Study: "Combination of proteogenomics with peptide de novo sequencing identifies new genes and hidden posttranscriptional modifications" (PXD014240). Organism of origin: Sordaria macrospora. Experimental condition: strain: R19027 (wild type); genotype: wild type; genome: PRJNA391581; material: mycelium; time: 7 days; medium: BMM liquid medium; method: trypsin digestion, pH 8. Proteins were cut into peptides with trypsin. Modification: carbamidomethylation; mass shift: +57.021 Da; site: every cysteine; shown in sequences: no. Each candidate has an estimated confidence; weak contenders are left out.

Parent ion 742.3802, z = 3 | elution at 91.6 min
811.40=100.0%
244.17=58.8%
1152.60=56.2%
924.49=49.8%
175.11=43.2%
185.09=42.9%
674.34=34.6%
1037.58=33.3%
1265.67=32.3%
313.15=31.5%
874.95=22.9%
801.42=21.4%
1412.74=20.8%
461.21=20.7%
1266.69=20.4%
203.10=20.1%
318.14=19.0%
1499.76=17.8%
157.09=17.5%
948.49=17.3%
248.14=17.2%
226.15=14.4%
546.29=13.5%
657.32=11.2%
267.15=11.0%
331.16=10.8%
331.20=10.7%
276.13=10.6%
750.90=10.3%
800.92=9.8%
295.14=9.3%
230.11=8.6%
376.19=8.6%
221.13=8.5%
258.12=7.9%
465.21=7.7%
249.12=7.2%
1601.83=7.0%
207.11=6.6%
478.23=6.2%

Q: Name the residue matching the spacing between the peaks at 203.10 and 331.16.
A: Here the gap is 128.06, a match for glutamine (Q) with its residue mass of 128.06.

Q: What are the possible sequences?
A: {"TTQFFTSFLDLLHQNTSPK": "confident"}

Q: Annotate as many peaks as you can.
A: 811.40 = y7, 244.17 = y2, 1152.60 = y10, 924.49 = y8, 175.11 = a2, 185.09 = b2-18, 674.34 = y6, 1037.58 = y9, 1265.67 = y11, 313.15 = b3-18, 1412.74 = y12, 203.10 = b2, 248.14 = QF-28 internal, 226.15 = y2-18, 546.29 = y5, 657.32 = y6-17, 267.15 = FF-28 internal, 331.16 = b3, 331.20 = y3, 276.13 = QF internal, 800.92 = y14^2, 295.14 = FF internal, 230.11 = TQ internal, 376.19 = FLD internal, 221.13 = FT-28 internal, 249.12 = FT internal, 478.23 = b4

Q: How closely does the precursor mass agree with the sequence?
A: The m/z should be 742.3794 in theory, so the error is +1.0 ppm.

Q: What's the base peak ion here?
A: The peak at m/z 811.40 is the ion y7, which here means the last 7 residues (HQNTSPK), charge 1+.

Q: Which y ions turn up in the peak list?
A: y2, y3, y5, y6, y7, y8, y9, y10, y11, y12 and y14.

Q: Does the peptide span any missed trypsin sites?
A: There are none.